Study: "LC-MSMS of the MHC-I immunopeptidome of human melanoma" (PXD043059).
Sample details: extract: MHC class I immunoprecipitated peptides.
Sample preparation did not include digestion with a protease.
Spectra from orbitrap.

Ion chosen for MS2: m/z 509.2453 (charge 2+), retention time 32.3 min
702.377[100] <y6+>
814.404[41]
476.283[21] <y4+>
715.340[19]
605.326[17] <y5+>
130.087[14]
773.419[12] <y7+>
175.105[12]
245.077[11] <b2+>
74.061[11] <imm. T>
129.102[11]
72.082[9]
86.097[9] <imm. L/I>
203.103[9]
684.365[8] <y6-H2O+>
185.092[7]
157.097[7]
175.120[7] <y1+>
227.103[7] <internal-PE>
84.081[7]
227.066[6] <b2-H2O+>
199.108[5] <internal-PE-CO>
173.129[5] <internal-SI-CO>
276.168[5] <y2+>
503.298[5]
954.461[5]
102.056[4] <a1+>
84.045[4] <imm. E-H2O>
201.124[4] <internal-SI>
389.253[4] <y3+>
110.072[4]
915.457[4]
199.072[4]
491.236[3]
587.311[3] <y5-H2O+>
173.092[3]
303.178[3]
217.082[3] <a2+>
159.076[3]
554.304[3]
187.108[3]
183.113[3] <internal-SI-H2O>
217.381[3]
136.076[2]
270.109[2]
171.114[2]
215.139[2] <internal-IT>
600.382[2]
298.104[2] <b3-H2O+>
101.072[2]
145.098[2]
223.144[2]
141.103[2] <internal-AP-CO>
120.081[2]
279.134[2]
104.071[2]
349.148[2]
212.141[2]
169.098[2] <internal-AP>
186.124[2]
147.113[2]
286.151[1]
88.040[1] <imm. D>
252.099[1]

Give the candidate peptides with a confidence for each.
EDAPESITR
Confidence: almost certain

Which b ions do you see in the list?
b2.

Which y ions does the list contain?
y1, y2, y3, y4, y5, y6 and y7.

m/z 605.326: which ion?
The ion y5+ accounts for m/z 605.326: the last 5 residues (ESITR), charge 1+.

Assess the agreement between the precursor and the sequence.
Calculated m/z 509.2460 implies an error of -1.4 ppm.